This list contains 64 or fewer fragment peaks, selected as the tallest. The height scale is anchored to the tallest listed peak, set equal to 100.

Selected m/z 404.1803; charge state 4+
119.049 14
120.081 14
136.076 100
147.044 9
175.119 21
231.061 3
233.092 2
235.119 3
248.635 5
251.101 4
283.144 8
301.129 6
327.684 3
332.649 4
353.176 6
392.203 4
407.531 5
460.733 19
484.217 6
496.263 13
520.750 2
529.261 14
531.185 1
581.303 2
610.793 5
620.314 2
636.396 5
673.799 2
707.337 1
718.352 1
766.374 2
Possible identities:
1. YDDYHHERWHR | 99%
Modified residues: none
Precursor mass error: +0.1 ppm
Intensity explained: 70%
Bond coverage: 7 of 10
Order not shown by the fragments: R8-H10
Assignments: 136.076 immonium Y, 175.119 y1, 460.733 y6(2+), 529.261 y7(2+), 353.176 y7(3+), 484.217 y10(3+), 301.129 YH internal, 610.793 y8(2+), 407.531 y8(3+), 251.101 a2, 392.203 y5(2+), 327.684 y4(2+), 231.061 DD internal, 520.750 y7-17(2+), 766.374 y5-17, 531.185 DDYH internal

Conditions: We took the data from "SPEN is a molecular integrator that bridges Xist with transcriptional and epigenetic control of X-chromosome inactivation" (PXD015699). The sample was taken from Mus musculus. The study asks how the Xist-binding protein SPEN mediates gene silencing during X-chromosome loss of activity in mouse embryos and embryonic stem cells. Proteomics after GFP-trap pull-down from nuclear extracts was used to identify protein partners of SPEN's SPOC domain. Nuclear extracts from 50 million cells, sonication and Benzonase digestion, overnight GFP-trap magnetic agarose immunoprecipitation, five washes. The sample: material: nuclear extract; extract: GFP-trap immunoprecipitate. enzyme=trypsin. Measured on Q Exactive HF-X (HCD).